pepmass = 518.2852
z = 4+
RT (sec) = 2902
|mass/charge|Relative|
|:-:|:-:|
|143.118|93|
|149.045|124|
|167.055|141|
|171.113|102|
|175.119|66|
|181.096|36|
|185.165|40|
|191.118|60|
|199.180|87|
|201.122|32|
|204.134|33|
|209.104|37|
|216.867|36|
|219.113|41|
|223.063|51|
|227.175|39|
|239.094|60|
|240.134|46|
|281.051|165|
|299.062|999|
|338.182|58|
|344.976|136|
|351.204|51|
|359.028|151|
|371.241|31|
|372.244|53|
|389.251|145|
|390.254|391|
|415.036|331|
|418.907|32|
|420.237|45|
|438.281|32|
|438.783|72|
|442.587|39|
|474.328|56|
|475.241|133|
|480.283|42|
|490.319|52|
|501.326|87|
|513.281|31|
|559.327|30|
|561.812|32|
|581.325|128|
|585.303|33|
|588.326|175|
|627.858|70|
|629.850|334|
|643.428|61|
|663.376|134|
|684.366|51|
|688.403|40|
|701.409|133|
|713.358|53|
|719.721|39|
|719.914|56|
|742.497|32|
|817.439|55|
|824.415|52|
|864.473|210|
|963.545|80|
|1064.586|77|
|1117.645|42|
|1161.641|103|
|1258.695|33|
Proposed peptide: VAEKQQQPPTVYLLHYR
Match probability: 99%
Other candidates: none in contention
Modifications: none
Formula: C95H148N26O26
Error: +2.8 ppm
Intensity explained: 29%
Cleavages seen: 12 of 16
Source protein: Calcineurin-binding protein cabin-1 (Cabin1, G3X8Q1)
Location: 1215-1231
Order not shown by the fragments: V1-A2, E3-Q6
Peak labels:
ion	m/z
y10++	629.85
y6	864.47
y4	588.33
y5	701.41
y3	475.24
y9++	581.33
y9	1161.64
b2	171.11
a2	143.12
y7	963.55
y8	1064.59
y1	175.12
y2	338.18
b6	684.37
y10+++	420.24
y10	1258.70
internal-KQQQ	513.28

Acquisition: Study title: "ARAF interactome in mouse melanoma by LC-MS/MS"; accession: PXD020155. Taxonomy: Mus musculus. Proteins were proteolysed with trypsin. Fragmentation: HCD; instrument: Q Exactive HF-X.